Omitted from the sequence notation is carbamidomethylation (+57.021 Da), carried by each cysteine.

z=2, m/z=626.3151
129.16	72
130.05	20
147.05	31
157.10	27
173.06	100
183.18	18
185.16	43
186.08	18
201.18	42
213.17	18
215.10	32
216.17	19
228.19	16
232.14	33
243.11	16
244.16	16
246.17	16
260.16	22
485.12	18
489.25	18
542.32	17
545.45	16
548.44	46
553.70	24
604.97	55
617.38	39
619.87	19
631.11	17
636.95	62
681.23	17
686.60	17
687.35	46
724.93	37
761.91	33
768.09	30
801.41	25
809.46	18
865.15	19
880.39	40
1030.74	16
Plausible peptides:
1) (carb)-ISKAEEEFQK [55%]
2) ISK(carb)AEEEFQK [5%]
The fragments leave the site open.
Precursor neutral mass: 1250.616 Da
Explained peaks for the leading candidate: 147.05 -> y_1, 809.46 -> y_6, 880.39 -> y_7, 548.44 -> y_9++, 157.10 -> b_1, 489.25 -> b_8++, 129.16 -> a_1 or y_1-H2O, 617.38 -> precursor-H2O++

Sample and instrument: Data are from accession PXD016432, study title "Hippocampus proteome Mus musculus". Species: Mus musculus. The protease here was trypsin. Which instrument and fragmentation? Orbitrap Fusion ETD and HCD. Fragment masses are of low resolution, good to about 0.5 m/z.